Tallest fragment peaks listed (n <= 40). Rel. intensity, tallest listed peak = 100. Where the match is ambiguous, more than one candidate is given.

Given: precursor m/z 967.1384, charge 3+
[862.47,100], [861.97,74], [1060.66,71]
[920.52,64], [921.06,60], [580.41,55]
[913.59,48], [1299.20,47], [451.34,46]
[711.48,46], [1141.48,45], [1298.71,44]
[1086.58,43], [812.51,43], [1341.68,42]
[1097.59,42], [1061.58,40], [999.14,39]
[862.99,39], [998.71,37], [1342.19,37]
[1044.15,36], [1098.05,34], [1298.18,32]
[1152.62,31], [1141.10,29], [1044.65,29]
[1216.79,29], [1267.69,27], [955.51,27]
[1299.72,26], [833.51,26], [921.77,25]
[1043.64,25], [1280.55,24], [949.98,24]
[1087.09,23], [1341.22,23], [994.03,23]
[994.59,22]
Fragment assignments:
- y(1), 451.34
- y(2), 580.41
- y(3), 711.48
- y(4), 812.51
- b(13)-H2O++, 833.51
- b(14)-H2O++, 861.97
- y(5), 913.59
- b(15)++, 920.52
- b(16)++, 994.03
- y(6)-NH3, 1043.64
- b(17)++, 1044.65
- y(6), 1060.66
- y(6) iso1, 1061.58
- y(8), 1216.79
- b(9), 1267.69
Candidate peptides:
1) (+304.21)-WGEAGAEYVVESTGVFTTMEK(+304.21) (0.90)
Mods: an iTRAQ 8-plex tag on the N-terminus and an iTRAQ 8-plex tag on K21 | Formula: C116[13C]14H199N29[15N]2O41S | Mass error: -22.0 ppm | Bonds covered: 8 of 20 | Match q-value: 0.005 | Stretches of unproven order: W1-V9, V10-T13, G14-V15

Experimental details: This sample is of Mus musculus origin. The study asks whether bank vole prion protein (BVPrP), a near-universal prion acceptor, has a different protein interaction network than mouse PrP in brain. Brains of knock-in mice expressing BVPrP, wild-type mice and PrP knockout controls were crosslinked in vivo by formaldehyde perfusion, PrP complexes were immunoprecipitated, and interactomes were compared by iTRAQ-labelled mass spectrometry. Sample conditions: material: brain; treatment: in vivo formaldehyde crosslinking (transcardiac perfusion); extract: anti-PrP immunoprecipitation eluate (HuM-D18 Fab), tryptic peptides. Protease: trypsin. Instrument and fragmentation method: Orbitrap Fusion, CID. Fragment tolerance: 0.5 m/z.